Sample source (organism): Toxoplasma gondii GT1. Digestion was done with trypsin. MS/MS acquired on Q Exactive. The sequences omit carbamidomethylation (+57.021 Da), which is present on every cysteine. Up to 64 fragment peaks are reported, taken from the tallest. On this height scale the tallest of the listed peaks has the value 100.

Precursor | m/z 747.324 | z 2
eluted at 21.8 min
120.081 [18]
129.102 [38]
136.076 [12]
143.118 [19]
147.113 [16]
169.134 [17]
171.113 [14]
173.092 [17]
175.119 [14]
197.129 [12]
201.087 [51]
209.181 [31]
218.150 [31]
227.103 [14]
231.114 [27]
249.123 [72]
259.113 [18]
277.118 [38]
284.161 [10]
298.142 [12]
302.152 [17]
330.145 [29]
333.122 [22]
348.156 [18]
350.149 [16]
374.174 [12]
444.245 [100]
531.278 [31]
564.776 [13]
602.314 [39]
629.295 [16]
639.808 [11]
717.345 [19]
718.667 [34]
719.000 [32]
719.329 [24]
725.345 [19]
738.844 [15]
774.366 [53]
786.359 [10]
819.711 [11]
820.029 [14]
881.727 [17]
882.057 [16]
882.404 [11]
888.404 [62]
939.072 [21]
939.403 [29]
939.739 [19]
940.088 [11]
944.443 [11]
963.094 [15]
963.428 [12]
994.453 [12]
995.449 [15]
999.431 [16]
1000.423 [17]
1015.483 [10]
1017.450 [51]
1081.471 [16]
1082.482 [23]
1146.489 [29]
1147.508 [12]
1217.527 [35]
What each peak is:
y(1) 147.113
y(2) 218.150
y(4) 444.245
y(5) 531.278
y(6) 602.314
y(7) 717.345
y(8) 774.366
y(9) 888.404
y(10) 1017.450
y(11) 1146.489
y(12) 1217.527
b(2) 277.118
b(3) 348.156
y(1)-H2O 129.102
y(10)-H2O 999.431
y(10)-NH3 1000.423
b(3)-H2O 330.145
a(2) 249.123
int AE-CO 173.092
int AE 201.087
int PE 227.103
int PEA 298.142
immonium F 120.081
Best match: EFAEENGDASPEAK - 99%
Calculated monoisotopic mass: 1492.6318 Da
Backbone bonds with an ion: 11 of 13
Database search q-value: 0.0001
Source protein: phosphoserine transaminase (TGGT1_218780, S7V1C2)
Organism: Toxoplasma gondii
Stretches of unproven order: E1-F2, P11-E12